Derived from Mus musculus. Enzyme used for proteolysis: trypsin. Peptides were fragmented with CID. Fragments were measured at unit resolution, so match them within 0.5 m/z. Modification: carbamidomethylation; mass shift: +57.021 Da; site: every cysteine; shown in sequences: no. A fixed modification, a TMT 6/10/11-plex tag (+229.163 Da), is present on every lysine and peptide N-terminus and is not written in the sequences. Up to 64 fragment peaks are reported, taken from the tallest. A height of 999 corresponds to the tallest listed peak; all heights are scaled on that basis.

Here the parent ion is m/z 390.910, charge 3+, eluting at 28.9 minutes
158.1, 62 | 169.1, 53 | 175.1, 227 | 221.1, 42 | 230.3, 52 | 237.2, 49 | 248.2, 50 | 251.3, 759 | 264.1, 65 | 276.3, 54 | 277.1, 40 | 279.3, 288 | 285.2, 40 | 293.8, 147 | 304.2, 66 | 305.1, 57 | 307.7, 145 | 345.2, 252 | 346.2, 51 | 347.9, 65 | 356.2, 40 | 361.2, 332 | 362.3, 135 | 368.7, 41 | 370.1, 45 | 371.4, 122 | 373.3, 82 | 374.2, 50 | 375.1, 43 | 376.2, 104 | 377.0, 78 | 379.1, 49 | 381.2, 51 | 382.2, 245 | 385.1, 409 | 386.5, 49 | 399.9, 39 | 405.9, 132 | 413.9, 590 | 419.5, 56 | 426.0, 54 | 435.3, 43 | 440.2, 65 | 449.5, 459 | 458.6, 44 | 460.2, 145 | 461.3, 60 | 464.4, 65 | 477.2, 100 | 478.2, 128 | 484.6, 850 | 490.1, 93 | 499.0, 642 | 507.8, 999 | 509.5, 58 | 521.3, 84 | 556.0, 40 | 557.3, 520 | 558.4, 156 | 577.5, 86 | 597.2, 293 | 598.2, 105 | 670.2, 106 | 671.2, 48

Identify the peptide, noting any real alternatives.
{"DRLPVSVR": "99%"}

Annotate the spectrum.
158.1,y(1)-NH3
175.1,y(1)
251.3,b(2)++
279.3,y(5)++
307.7,b(3)++
345.2,b(1)
356.2,b(4)++
361.2,y(3)
385.1,parent-H2O+++
405.9,b(5)++
413.9,y(7)++
449.5,b(6)++
460.2,y(4)
461.3,y(4) isotope
499.0,b(7)++
557.3,y(5)
558.4,y(5) isotope

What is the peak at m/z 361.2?
m/z 361.2 is y(3): the last 3 residues (SVR), charge 1+.